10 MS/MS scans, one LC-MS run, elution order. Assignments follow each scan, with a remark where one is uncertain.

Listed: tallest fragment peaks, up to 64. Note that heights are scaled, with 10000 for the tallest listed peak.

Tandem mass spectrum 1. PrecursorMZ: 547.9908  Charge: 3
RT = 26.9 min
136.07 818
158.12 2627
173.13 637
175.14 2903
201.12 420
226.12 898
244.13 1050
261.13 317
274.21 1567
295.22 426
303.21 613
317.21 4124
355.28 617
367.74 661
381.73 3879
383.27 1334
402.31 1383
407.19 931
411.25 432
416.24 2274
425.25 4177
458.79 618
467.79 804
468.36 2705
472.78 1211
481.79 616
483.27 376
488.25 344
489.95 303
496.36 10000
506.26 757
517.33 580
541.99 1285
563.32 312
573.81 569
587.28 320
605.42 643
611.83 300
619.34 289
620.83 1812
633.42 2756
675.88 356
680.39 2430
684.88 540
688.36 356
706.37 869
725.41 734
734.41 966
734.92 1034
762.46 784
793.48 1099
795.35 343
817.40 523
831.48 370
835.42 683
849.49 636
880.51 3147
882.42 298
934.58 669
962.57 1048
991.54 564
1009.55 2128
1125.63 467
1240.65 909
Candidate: not identified
Measured neutral mass: 1640.951 Da

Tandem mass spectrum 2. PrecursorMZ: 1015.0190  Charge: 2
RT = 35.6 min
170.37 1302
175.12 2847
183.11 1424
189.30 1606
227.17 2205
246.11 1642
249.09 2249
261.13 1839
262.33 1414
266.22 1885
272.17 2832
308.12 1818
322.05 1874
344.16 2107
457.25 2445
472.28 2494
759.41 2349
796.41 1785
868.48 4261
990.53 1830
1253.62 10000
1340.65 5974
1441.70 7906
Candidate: ILM(ox)TLTSPNC(pam)PVAESLPR
Probability correct: 40%
Measured neutral mass: 2028.023 Da
Matched peaks: 175.12 -> y1, 272.17 -> y2, 472.28 -> y4, 868.48 -> y8, 1253.62 -> y11, 1340.65 -> y12, 1441.70 -> y13, 227.17 -> b2, 457.25 -> b4-H2O, 249.09 -> M(ox)T internal, 261.13 -> LM(ox) internal

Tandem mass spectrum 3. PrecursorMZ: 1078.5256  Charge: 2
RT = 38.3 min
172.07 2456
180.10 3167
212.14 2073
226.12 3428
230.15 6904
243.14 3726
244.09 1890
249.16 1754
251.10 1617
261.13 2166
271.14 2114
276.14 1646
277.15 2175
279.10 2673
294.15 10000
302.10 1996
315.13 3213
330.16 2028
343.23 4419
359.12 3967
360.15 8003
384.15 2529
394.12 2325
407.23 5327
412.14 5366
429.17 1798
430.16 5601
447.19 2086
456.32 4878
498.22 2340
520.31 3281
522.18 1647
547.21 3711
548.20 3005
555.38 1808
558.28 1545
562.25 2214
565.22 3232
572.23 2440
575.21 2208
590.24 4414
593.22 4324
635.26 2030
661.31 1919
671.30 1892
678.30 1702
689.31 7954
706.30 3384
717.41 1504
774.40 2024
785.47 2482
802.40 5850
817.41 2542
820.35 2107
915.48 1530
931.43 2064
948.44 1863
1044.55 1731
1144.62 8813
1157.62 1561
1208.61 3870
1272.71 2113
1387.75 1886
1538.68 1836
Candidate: AGADDYLNKPFDSE(me)VLLM(ox)K
Probability correct: 75%
Also possible: AGADDYLNKPFD(me)SEVLLM(ox)K [5%]
These differ only in where the modification sits.
Protein match: Two component transcriptional regulator, winged helix family (Fjoh_3460, A5FEA3)
Organism: Flavobacterium johnsoniae
Measured neutral mass: 2155.037 Da
Matched peaks (first sequence): 294.15 -> y2, 407.23 -> y3, 520.31 -> y4, 1208.61 -> y10, 315.13 -> b4, 430.16 -> b5, 593.22 -> b6, 706.30 -> b7, 820.35 -> b8, 948.44 -> b9, 230.15 -> y2-CH4SO, 276.14 -> y2-H2O, 343.23 -> y3-CH4SO, 456.32 -> y4-CH4SO, 555.38 -> y5-CH4SO, 785.47 -> y7-CH4SO, 1144.62 -> y10-CH4SO, 1272.71 -> y11-CH4SO, 412.14 -> b5-H2O, 575.21 -> b6-H2O, 565.22 -> a6, 678.30 -> a7, 244.09 -> GAD internal, 302.10 -> ADD internal, 330.16 -> SE(me)V internal, 359.12 -> GADD internal, 360.15 -> PFD internal, 394.12 -> DDY internal, 447.19 -> PFDS internal, 590.24 -> PFDSE(me) internal, 689.31 -> PFDSE(me)V internal

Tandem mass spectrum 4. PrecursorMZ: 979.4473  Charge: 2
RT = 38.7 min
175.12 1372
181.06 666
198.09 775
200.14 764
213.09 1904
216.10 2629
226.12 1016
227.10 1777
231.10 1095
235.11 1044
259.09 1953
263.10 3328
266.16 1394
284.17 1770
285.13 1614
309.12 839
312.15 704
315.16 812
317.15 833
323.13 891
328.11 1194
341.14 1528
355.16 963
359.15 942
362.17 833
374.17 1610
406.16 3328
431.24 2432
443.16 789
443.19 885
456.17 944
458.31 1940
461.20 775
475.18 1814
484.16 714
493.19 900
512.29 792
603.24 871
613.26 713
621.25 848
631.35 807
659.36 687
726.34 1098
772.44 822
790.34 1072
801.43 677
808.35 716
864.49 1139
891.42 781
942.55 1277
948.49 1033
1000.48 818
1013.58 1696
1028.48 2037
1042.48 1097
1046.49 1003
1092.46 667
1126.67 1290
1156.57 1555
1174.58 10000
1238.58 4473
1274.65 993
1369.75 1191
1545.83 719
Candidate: FDE(me)SQVPEFSM(ox)SIFHK
Probability correct: 90%
Molecular formula: C89H128N20O28S
Protein match: Peptidase family S9B, dipeptidylpeptidase IV domain protein (Fjoh_1419, A5FK22)
Organism: Flavobacterium johnsoniae
Measured neutral mass: 1956.880 Da
Residues whose order the peaks leave open: F1-D2, P7-M11, S12-I13, H15-K16
Matched peaks: 284.17 -> y2, 431.24 -> y3, 631.35 -> y5, 1238.58 -> y10, 263.10 -> b2, 406.16 -> b3, 493.19 -> b4, 621.25 -> b5, 266.16 -> y2-H2O, 801.43 -> y7-CH4SO, 948.49 -> y8-CH4SO, 1174.58 -> y10-CH4SO, 475.18 -> b4-H2O, 603.24 -> b5-H2O, 235.11 -> a2, 315.16 -> SQV internal, 341.14 -> E(me)SQ-H2O internal, 359.15 -> E(me)SQ internal, 374.17 -> PEF internal, 461.20 -> PEFS internal

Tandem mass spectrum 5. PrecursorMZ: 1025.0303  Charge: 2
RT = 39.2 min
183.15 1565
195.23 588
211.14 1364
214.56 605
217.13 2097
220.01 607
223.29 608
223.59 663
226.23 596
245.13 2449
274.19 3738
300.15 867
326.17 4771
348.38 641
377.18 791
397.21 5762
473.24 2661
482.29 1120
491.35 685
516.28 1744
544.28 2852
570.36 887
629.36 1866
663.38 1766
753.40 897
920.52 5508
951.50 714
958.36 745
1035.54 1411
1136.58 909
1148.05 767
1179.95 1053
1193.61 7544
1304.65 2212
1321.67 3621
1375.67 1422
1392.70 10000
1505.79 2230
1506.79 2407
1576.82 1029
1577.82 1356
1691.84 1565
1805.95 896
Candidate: FPLDAIAQGTDKEFIEAR(me2)
Probability correct: 85%
Molecular formula: C93H145N23O29
Protein match: Short-chain dehydrogenase/reductase SDR (Fjoh_3192, A5FF05)
Organism: Flavobacterium johnsoniae
Measured neutral mass: 2048.046 Da
Residues whose order the peaks leave open: K12-E13, F14-E16, A17-R18
Matched peaks: 274.19 -> y2, 663.38 -> y5, 920.52 -> y7, 1035.54 -> y8, 1136.58 -> y9, 1193.61 -> y10, 1321.67 -> y11, 1392.70 -> y12, 1505.79 -> y13, 753.40 -> y13^2, 1576.82 -> y14, 1691.84 -> y15, 951.50 -> y17^2, 245.13 -> b2, 473.24 -> b4, 544.28 -> b5, 1304.65 -> y11-NH3, 1375.67 -> y12-NH3, 217.13 -> a2, 516.28 -> a5, 183.15 -> PL-CO internal, 211.14 -> PL internal, 300.15 -> LDA internal, 326.17 -> PLD internal, 397.21 -> PLDA internal, 1506.79 -> y13 13C, 1577.82 -> y14 13C

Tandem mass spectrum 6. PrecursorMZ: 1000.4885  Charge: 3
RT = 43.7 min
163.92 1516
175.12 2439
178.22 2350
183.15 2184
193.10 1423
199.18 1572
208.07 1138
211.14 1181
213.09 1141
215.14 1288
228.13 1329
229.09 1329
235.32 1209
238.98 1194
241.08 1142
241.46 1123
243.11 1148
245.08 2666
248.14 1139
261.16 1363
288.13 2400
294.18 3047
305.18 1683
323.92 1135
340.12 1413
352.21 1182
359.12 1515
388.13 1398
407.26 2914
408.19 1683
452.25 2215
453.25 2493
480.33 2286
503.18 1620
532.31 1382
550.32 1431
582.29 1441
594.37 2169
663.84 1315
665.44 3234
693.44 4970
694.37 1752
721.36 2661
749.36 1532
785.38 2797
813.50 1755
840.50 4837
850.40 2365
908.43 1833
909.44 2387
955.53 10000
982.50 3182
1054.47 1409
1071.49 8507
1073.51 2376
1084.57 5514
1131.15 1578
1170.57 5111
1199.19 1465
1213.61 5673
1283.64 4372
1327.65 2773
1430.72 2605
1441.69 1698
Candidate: RPLLNVFDEENNQFLVYNDEE(me)LFK
Probability correct: 90%
Molecular formula: C137H203N33O43
Protein match: Pyrrolo-quinoline quinone repeat domain-containing protein (Fjoh_0237, A5FNF3)
Organism: Flavobacterium johnsoniae
Measured neutral mass: 2998.444 Da
Residues whose order the peaks leave open: R1-L4, N18-E20, F23-K24
Matched peaks: 294.18 -> y2, 407.26 -> y3, 550.32 -> y4, 908.43 -> y7, 1071.49 -> y8, 1170.57 -> y9, 1283.64 -> y10, 1430.72 -> y11, 480.33 -> b4, 594.37 -> b5, 693.44 -> b6, 840.50 -> b7, 955.53 -> b8, 1084.57 -> b9, 1213.61 -> b10, 1327.65 -> b11, 1441.69 -> b12, 721.36 -> b12^2, 785.38 -> b13^2, 532.31 -> y4-H2O, 1054.47 -> y8-NH3, 175.12 -> b3-H2O^2, 850.40 -> b14-NH3^2, 665.44 -> a6, 183.15 -> PL-CO internal, 211.14 -> PL internal, 228.13 -> LN internal, 229.09 -> NN internal, 243.11 -> NQ internal, 245.08 -> DE internal, 261.16 -> FL internal, 359.12 -> NDE internal, 388.13 -> DEE(me) internal

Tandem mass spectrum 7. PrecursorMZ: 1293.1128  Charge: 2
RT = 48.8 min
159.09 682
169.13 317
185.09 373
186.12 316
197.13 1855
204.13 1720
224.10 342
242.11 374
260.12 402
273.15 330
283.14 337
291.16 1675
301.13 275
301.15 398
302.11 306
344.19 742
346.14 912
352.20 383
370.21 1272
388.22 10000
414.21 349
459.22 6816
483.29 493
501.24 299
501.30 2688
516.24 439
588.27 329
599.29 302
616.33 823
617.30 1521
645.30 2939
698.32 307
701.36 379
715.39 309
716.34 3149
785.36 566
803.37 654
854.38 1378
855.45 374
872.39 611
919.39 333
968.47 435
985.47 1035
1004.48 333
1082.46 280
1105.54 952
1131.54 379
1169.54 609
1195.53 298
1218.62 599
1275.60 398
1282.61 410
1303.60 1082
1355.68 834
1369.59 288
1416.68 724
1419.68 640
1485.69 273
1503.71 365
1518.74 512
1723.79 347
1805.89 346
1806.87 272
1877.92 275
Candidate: (+26)-LGFDWASSLYHLSYGM(ox)VDLPSGK
Probability correct: 90%
Protein match: Arginine--tRNA ligase (argS, A5FND6)
Organism: Flavobacterium johnsoniae
Measured neutral mass: 2584.211 Da
Residues whose order the peaks leave open: L1-G2, S8-Y10, Y14-G15, G22-K23
Matched peaks: 204.13 -> y2, 291.16 -> y3, 388.22 -> y4, 501.30 -> y5, 616.33 -> y6, 715.39 -> y7, 1169.54 -> y11, 1419.68 -> y13, 197.13 -> b2, 344.19 -> b3, 459.22 -> b4, 645.30 -> b5, 716.34 -> b6, 803.37 -> b7, 1303.60 -> b11, 1416.68 -> b12, 1503.71 -> b13, 1723.79 -> b15, 186.12 -> y2-H2O, 273.15 -> y3-H2O, 370.21 -> y4-H2O, 483.29 -> y5-H2O, 855.45 -> y9-CH4SO, 1105.54 -> y11-CH4SO, 1218.62 -> y12-CH4SO, 1355.68 -> y13-CH4SO, 1518.74 -> y14-CH4SO, 1805.89 -> y17-CH4SO, 698.32 -> b6-H2O, 785.36 -> b7-H2O, 872.39 -> b8-H2O, 1485.69 -> b13-H2O, 169.13 -> a2, 617.30 -> a5, 1275.60 -> a11, 185.09 -> PS internal, 224.10 -> PSG-H2O internal, 242.11 -> PSG internal, 301.13 -> YH internal, 302.11 -> DW internal, 414.21 -> LYH internal, 501.24 -> SLYH internal, 159.09 -> imm(W)

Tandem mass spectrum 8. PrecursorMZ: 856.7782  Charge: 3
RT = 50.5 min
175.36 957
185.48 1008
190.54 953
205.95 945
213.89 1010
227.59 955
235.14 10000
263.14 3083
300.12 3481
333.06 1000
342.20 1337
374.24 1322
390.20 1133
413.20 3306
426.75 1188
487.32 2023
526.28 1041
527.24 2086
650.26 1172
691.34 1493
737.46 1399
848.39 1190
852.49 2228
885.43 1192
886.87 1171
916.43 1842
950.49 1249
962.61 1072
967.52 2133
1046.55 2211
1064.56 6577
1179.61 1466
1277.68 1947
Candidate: YVNPSDILFELVNPN(deam)DLHLNLK
Probability correct: 90%
Molecular formula: C118H182N28O36
Protein match: Efflux transporter, RND family, MFP subunit (Fjoh_4463, A5FBF0)
Organism: Flavobacterium johnsoniae
Measured neutral mass: 2567.313 Da
Residues whose order the peaks leave open: Y1-V2, N3-L11, V12-N13, L17-H18, N20-K22
Matched peaks: 374.24 -> y3, 487.32 -> y4, 737.46 -> y6, 852.49 -> y7, 426.75 -> y7^2, 967.52 -> y8, 1064.56 -> y9, 1277.68 -> y11, 263.14 -> b2, 950.49 -> y8-NH3, 1046.55 -> y9-H2O, 885.43 -> b8-NH3, 235.14 -> a2, 300.12 -> PSD internal, 342.20 -> DIL internal, 390.20 -> LFE internal, 413.20 -> PSDI internal, 526.28 -> PSDIL internal, 691.34 -> PN(deam)DLHL internal

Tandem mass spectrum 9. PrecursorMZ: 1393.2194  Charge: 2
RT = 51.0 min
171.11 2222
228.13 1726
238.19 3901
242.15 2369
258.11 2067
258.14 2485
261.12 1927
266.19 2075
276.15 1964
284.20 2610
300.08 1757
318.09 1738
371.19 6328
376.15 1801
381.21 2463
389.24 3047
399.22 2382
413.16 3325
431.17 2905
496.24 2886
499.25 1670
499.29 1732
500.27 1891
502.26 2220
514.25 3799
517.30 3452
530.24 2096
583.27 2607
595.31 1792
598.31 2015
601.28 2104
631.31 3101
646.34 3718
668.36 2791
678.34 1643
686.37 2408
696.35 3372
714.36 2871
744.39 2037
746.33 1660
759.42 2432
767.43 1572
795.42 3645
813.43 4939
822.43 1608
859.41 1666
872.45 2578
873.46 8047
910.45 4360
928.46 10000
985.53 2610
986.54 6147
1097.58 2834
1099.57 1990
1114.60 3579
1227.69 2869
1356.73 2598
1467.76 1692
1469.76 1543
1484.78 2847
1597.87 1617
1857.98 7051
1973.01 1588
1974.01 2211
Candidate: (ac)-IKDDSLVDPYIQELQLNLEQIEK
Probability correct: 90%
Molecular formula: C124H201N29O43
Protein match: Glutamine--fructose-6-phosphate aminotransferase [isomerizing] (glmS, A5FLQ7)
Organism: Flavobacterium johnsoniae
Measured neutral mass: 2784.424 Da
Residues whose order the peaks leave open: I1-K2, P9-Y10, E22-K23
Matched peaks: 276.15 -> y2, 389.24 -> y3, 517.30 -> y4, 646.34 -> y5, 759.42 -> y6, 873.46 -> y7, 986.54 -> y8, 1114.60 -> y9, 1227.69 -> y10, 1356.73 -> y11, 1484.78 -> y12, 1597.87 -> y13, 1857.98 -> y15, 1973.01 -> y16, 284.20 -> b2, 399.22 -> b3, 514.25 -> b4, 601.28 -> b5, 714.36 -> b6, 813.43 -> b7, 928.46 -> b8, 258.14 -> y2-H2O, 499.29 -> y4-H2O, 500.27 -> y4-NH3, 1097.58 -> y9-NH3, 1467.76 -> y12-NH3, 266.19 -> b2-H2O, 381.21 -> b3-H2O, 496.24 -> b4-H2O, 583.27 -> b5-H2O, 696.35 -> b6-H2O, 795.42 -> b7-H2O, 910.45 -> b8-H2O, 686.37 -> a6, 228.13 -> LN internal, 242.15 -> IQ internal, 258.11 -> QE internal, 261.12 -> PY internal, 300.08 -> DDS-H2O internal, 318.09 -> DDS internal, 371.19 -> IQE internal, 376.15 -> DPY internal, 431.17 -> DDSL internal, 499.25 -> QELQ internal, 502.26 -> PYIQ internal, 631.31 -> PYIQE internal, 744.39 -> PYIQEL internal, 1974.01 -> y16 13C

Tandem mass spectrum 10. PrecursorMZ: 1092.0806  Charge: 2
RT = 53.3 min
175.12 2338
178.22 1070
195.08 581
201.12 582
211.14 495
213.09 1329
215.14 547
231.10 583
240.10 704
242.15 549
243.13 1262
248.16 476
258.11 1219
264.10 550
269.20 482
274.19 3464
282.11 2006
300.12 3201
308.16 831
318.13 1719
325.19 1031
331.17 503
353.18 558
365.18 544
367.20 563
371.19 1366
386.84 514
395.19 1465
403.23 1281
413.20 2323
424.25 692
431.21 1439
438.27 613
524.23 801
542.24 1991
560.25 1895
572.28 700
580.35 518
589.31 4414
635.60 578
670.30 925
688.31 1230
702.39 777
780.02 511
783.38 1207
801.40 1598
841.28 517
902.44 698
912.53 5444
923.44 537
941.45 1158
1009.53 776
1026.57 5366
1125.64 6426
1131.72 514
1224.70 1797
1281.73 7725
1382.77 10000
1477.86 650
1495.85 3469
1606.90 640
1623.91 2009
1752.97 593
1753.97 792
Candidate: (ac)-TSSLEQLTGVVNPLIWEVR
Probability correct: 80%
Measured neutral mass: 2182.147 Da
Matched peaks: 175.12 -> y1, 274.19 -> y2, 403.23 -> y3, 589.31 -> y4, 702.39 -> y5, 912.53 -> y7, 1026.57 -> y8, 1125.64 -> y9, 1224.70 -> y10, 1281.73 -> y11, 1382.77 -> y12, 1495.85 -> y13, 1623.91 -> y14, 1752.97 -> y15, 231.10 -> b2, 318.13 -> b3, 431.21 -> b4, 560.25 -> b5, 688.31 -> b6, 801.40 -> b7, 902.44 -> b8, 572.28 -> y4-NH3, 1477.86 -> y13-H2O, 1606.90 -> y14-NH3, 213.09 -> b2-H2O, 300.12 -> b3-H2O, 413.20 -> b4-H2O, 542.24 -> b5-H2O, 670.30 -> b6-H2O, 783.38 -> b7-H2O, 941.45 -> b9-H2O, 201.12 -> SL internal, 211.14 -> PL internal, 215.14 -> LT internal, 240.10 -> EQ-H2O internal, 242.15 -> QL internal, 243.13 -> LE internal, 258.11 -> EQ internal, 325.19 -> NPL internal, 353.18 -> LEQ-H2O internal, 371.19 -> LEQ internal, 424.25 -> VNPL internal, 438.27 -> NPLI internal, 1753.97 -> y15 13C

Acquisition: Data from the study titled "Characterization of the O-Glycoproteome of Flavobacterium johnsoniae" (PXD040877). Taxonomy: Flavobacterium johnsoniae UW101. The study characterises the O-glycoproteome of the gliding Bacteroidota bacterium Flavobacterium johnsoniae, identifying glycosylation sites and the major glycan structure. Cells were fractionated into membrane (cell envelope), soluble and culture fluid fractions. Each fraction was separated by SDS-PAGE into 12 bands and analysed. The protein sample was treated with trypsin for digestion. Instrument: Orbitrap Fusion Lumos.